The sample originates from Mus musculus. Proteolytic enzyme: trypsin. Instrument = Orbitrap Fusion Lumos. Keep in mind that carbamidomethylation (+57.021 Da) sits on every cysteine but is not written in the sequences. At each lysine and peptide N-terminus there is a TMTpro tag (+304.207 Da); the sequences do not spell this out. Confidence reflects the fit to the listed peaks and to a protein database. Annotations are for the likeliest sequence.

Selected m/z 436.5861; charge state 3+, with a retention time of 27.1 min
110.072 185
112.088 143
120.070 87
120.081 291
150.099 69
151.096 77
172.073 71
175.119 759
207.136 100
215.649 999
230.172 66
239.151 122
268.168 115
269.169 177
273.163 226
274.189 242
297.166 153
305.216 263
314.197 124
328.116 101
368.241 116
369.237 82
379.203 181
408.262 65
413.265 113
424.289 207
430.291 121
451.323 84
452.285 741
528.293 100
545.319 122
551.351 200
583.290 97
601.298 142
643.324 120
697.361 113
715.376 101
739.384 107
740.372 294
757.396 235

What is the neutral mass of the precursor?
It comes to 1306.736 Da, via (m/z − 1.00728) × 3.

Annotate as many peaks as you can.
112.088	imm. R-NH3
120.081	imm. F
175.119	y1+
207.136	y3-NH3++
215.649	y3++
273.163	y4++
305.216	whole tag
314.197	y2-NH3+
328.116	PDD internal
379.203	y6++
413.265	y3-NH3+
424.289	a1+
430.291	y3+
452.285	b1+
528.293	y4-NH3+
545.319	y4+
551.351	b2+
583.290	PDDVR internal
643.324	y5-NH3+
739.384	y6-H2O+
740.372	y6-NH3+
757.396	y6+

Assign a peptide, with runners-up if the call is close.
{"FVPDDVRR": "99%"}